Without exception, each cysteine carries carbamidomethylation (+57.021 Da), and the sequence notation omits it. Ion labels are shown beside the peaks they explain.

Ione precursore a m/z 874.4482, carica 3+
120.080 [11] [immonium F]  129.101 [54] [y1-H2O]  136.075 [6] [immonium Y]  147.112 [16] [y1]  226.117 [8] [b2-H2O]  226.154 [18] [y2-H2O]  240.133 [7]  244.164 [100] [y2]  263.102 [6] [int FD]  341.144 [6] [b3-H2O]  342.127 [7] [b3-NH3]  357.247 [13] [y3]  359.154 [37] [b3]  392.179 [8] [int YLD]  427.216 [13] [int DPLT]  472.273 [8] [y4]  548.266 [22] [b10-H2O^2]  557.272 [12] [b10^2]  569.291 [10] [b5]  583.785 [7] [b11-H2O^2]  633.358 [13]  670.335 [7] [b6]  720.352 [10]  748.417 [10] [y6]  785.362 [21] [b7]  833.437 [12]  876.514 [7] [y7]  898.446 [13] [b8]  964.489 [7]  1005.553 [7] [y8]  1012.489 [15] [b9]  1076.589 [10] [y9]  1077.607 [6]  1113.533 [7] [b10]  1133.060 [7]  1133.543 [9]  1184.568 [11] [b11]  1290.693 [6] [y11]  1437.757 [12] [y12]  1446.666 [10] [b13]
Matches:
1. KDDPLTN[+0.9840]LNTAFDVAEKYLDIPK (very high)
Chemical formula: C118H185N27O40 | Calculated mass: 2620.3272 Da | Share of listed intensity explained: 88% | Bond coverage: 18 of 22 | Protein match: Alpha-actinin-1 (ACTN1, P12814)

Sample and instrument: The sample under study is from Homo sapiens. Sample conditions: clinical group: histologically normal; time: fetal; material: heart; extract: basic reversed-phase peptide fractionation; method: basic reversed-phase fractionation, LTQ Orbitrap Elite; fraction: 14. The digestion used trypsin. Tandem mass spectra were obtained by HCD.